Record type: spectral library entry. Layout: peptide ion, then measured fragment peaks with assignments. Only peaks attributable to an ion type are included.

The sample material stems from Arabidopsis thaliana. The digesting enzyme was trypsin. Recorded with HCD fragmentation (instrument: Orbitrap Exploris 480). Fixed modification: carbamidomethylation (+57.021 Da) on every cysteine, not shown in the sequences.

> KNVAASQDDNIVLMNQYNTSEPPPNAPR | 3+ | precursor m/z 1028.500
216.095[0.03] (int. SQ)
243.106[0.06] (int. NQ)
272.168[0.09] (y2)
326.178[0.12] (y6²⁺)
342.209[0.02] (b3)
343.204[0.05] (y3)
374.143[0.03] (int. MNQ)
374.703[0.24] (y7²⁺)
413.245[0.03] (b4)
477.240[0.03] (int. PPPNA)
484.280[0.06] (b5)
487.227[0.02] (int. LMNQ)
522.233[0.03] (b10²⁺)
554.296[0.12] (y5)
578.776[0.07] (b11²⁺)
628.315[0.03] (b12²⁺)
651.349[0.15] (y6)
731.377[0.04] (y7-NH3)
748.398[1.00] (y7)
814.397[0.03] (b8)
871.419[0.03] (b16²⁺)
877.438[0.08] (y8)
929.424[0.03] (b9)
964.471[0.13] (y9)
1043.462[0.07] (b10)
1065.514[0.09] (y10)
1128.548[0.02] (a11)
1156.539[0.12] (b11)
1162.531[0.03] (y11-NH3)
1179.554[0.13] (y11)
1255.609[0.14] (b12)
1325.603[0.03] (y12-NH3)
1342.623[0.10] (y12)
1368.692[0.08] (b13)
1499.732[0.04] (b14)
1584.718[0.03] (y14)
Estimated confidence: almost certain

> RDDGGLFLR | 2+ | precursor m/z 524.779
120.079[0.48] (imm(F))
157.107[0.13] (y1-H2O)
158.090[0.31] (y1-NH3)
175.117[1.00] (y1)
271.172[0.19] (y2-NH3)
272.131[0.10] (b2)
370.132[0.09] (b3-NH3)
387.156[0.35] (b3)
501.200[0.09] (b5)
516.261[0.83] (precursor-NH3²⁺)
586.287[0.11] (a6)
614.279[0.44] (b6)
662.386[0.53] (y6)
733.351[0.21] (a7)
744.324[0.09] (b7-NH3)
761.346[0.47] (b7)
777.409[0.19] (y7)
846.432[0.26] (a8)
874.436[0.28] (b8)
875.421[0.17] (y8-NH3)
892.439[0.31] (y8)
Estimated confidence: almost certain

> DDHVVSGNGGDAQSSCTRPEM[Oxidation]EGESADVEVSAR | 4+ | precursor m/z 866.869
159.074[0.16] (int. SA)
175.117[0.31] (y1)
187.106[0.17] (int. VS)
301.110[0.15] (int. GGDA)
333.182[0.27] (y3)
368.116[0.80] (b3)
432.252[0.49] (y4)
467.182[0.98] (b4)
518.202[0.29] (b11-H2O²⁺)
518.693[0.26] (b11-NH3²⁺)
527.206[0.23] (b11²⁺)
561.287[0.82] (y5)
566.250[1.00] (b5)
635.263[0.14] (b6-H2O)
653.284[0.22] (b6)
660.364[0.69] (y6)
775.385[0.90] (y7)
824.342[0.22] (b8)
846.422[0.41] (y8)
881.352[0.15] (b9)
922.363[0.27] (b18²⁺)
933.448[0.73] (y9)
939.910[0.26] (y17²⁺)
987.937[0.20] (y18-CH4SO²⁺)
1019.938[0.29] (y18²⁺)
1031.454[0.24] (y19-CH4SO²⁺)
1053.405[0.56] (b11)
1063.453[0.51] (y19²⁺)
1074.962[0.42] (y20-CH4SO²⁺)
1106.972[1.00] (y20²⁺)
1124.449[0.37] (b12)
1162.473[0.23] (y21-NH3²⁺)
Estimated confidence: almost certain

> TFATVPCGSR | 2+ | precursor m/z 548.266
120.079[0.12] (imm(F))
175.118[0.11] (y1)
221.126[1.00] (a2)
249.120[0.33] (b2)
288.626[0.09] (y5²⁺)
320.158[0.12] (b3)
403.191[0.20] (b4-H2O)
559.217[0.10] (y5-NH3)
576.249[0.98] (y5)
675.316[0.13] (y6)
776.359[0.32] (y7)
847.395[0.69] (y8)
Estimated confidence: almost certain